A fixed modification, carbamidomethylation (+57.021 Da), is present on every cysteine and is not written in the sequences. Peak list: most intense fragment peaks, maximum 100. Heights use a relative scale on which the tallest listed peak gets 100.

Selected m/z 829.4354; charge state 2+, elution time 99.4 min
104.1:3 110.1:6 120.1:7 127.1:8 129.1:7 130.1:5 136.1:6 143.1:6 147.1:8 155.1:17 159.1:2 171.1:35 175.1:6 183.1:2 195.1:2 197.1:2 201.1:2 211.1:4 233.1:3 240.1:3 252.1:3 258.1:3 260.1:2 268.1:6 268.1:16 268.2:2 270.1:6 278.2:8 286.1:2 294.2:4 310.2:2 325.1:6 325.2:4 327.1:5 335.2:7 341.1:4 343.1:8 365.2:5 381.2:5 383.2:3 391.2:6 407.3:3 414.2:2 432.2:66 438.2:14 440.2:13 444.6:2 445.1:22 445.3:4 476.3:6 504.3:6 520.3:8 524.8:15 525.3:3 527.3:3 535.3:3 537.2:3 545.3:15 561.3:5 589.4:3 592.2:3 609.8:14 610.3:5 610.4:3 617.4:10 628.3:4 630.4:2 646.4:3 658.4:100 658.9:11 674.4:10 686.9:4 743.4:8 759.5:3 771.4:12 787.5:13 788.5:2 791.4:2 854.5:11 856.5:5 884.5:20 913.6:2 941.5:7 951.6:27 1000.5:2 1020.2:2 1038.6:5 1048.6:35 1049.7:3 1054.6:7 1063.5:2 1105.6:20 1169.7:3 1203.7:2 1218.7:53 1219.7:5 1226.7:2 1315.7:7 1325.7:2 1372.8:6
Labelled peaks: H immonium 110.1; y1 147.1; y2-NH3 201.1; b2-NH3 268.1; y4 or b3 432.2; b4-H2O 527.3; b4 545.3; b5-H2O 628.3; b5 646.4; b7-NH3 787.5; b7-NH3 M+1 788.5; y8 854.5; b12 1325.7
Putative IDs:
1) RQM[+15.9949]LTASHTLAVDAK (weak)
Observed mass: 1656.856 Da

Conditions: The sample was sourced from Homo sapiens. Proteomic characterisation of human umbilical arteries before and after a detergent-based decellularization protocol, to judge preservation of extracellular matrix and cytoskeletal proteins for small diameter vascular grafts. Native (n=5) and decellularized (n=5) arteries were compared by label-free LC-MS/MS. Sample details: material: umbilical artery; treatment: decellularized (CHAPS then SDS detergent). Digestion enzyme: trypsin. Fragmentation by HCD; spectra measured on LTQ. Fragment tolerance: 0.5 m/z.